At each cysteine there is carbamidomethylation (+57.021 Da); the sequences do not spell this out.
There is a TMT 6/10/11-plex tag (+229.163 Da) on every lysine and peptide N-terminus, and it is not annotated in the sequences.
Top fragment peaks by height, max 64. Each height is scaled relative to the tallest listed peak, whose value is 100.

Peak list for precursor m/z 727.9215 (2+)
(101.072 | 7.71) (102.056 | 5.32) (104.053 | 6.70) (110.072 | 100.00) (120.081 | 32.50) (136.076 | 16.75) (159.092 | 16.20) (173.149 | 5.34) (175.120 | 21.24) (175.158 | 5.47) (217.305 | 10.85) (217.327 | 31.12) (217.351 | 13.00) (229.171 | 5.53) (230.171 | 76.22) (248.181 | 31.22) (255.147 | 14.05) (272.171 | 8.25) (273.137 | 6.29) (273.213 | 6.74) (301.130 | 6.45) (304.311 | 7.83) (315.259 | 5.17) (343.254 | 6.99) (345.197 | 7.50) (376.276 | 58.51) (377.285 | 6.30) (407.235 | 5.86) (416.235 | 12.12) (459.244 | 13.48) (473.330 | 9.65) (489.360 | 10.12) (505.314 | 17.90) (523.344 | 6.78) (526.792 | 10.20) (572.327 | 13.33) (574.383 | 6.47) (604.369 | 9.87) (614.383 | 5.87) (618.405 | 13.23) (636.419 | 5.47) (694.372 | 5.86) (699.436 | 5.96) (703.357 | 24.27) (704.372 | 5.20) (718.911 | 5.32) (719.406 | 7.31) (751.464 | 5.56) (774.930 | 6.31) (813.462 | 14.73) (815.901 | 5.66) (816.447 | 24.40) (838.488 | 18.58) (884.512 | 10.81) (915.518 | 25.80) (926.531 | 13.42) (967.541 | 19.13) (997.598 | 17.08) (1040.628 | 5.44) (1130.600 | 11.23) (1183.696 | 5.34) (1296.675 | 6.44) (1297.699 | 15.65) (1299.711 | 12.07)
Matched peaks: 175.120 = y1 +R | 272.171 = y2 +P | 926.531 = y8 | 416.235 = b2 +GE | 699.436 = b5 +IAV | 813.462 = b6 +N | 884.512 = b7 +A | 997.598 = b8 +L | 1183.696 = b9 +W | 255.147 = y2-17 | 718.911 = prec-18^2 | 719.406 = prec-17^2 | 102.056 = E immonium | 159.092 = W immonium | 230.171 = whole tag
Assignment: GEIAVNALWPR
Estimated confidence: high
Modified residues: only the fixed ones
Elemental formula: C64[13C]4H108N17[15N]O17
Monoisotopic mass: 1453.8244 Da
Error: +2.8 ppm
Intensity explained: 25%
Bond coverage: 8 of 10
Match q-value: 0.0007
Observed mass: 1453.828 Da

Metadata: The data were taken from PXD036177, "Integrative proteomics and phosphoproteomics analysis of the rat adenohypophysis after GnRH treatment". The specimen is from Rattus norvegicus. Sample conditions: material: adenohypophysis; multiplexed conditions: negative control and GnRH (gonadorelin) treated. Digestion was done with trypsin. The fragmentation method was HCD, and the measurements were made on Q Exactive HF.